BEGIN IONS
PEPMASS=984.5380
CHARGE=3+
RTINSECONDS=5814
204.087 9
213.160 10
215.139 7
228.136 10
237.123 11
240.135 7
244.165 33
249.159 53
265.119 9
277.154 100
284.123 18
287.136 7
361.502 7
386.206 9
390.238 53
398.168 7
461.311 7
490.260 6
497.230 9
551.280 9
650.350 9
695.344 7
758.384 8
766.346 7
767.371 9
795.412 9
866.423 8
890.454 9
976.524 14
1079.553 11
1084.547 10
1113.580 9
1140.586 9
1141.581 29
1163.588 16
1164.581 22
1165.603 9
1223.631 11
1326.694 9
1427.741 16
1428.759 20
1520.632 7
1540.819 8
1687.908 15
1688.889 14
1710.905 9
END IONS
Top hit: LYLVQGTQVYVFLTK(cam)GGYTLVSGYPK 0.40; another sequence or form 0.60
Observed mass: 2950.592 Da
Fragment assignments:
213.160,int. LV
215.139,int. LT
237.123,int. YT-28
244.165,y2
249.159,a2
265.119,int. YT
277.154,b2
287.136,int. QGT
390.238,b3
490.260,int. QVYV
551.280,y5
650.350,y6
1084.547,y10
1141.581,y11
1165.603,b10
1223.631,y22-17^2
1326.694,y12
1427.741,y13
1540.819,y14
1687.908,y15

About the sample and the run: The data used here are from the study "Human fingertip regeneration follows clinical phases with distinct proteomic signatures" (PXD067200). Species: Homo sapiens. Recorded for this sample: material: wound fluid; clinical group: fingertip amputation wound; treatment: silicone finger cap. For digestion, trypsin was used. The mass spectrometer used for acquisition was Q Exactive HF.